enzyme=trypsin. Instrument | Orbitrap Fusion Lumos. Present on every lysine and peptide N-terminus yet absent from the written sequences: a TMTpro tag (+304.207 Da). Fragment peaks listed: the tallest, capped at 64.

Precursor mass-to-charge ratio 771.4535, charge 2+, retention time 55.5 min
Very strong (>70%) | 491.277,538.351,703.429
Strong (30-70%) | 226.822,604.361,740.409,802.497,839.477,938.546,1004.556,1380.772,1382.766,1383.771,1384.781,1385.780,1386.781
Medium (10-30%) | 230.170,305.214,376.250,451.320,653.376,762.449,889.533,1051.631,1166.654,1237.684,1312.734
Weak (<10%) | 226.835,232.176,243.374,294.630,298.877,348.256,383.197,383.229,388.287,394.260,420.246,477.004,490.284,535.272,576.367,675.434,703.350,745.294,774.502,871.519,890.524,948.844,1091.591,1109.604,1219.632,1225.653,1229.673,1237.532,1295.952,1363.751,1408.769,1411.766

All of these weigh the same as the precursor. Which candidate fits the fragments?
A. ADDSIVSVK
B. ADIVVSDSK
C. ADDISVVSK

B, peptide ADIVVSDSK.

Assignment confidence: secure, 99%
Peak labels:
305.214 intact tag
348.256 a1
376.250 b1
420.246 y5++
451.320 y1
491.277 b2
538.351 y2
576.367 a3
604.361 b3
653.376 y3
675.434 a4
703.429 b4
740.409 y4
762.449 p-H2O++
774.502 a5
802.497 b5
839.477 y5
871.519 b6-H2O
889.533 b6
938.546 y6
1004.556 b7
1051.631 y7
1091.591 b8
1166.654 y8